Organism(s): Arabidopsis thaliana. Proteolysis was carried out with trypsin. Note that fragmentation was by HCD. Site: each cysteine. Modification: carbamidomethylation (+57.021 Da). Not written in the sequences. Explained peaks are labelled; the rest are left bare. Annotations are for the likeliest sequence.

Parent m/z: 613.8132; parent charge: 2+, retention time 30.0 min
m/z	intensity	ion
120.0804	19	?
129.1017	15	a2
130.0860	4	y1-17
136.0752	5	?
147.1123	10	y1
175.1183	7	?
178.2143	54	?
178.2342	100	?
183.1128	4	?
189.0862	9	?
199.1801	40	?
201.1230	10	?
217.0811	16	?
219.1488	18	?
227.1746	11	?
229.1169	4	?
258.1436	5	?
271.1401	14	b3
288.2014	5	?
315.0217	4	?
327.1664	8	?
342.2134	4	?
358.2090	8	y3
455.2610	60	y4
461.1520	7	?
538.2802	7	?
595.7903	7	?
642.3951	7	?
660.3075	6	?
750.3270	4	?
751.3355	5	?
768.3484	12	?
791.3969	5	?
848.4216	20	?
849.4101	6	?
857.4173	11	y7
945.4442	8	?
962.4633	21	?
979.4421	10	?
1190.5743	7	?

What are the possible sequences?
VGNVECIPPNK
Confidence: 0.99

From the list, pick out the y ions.
y1, y3, y4 and y7.

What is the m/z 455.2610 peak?
That peak, m/z 455.2610, is y4: the last 4 residues (PPNK), charge 1+.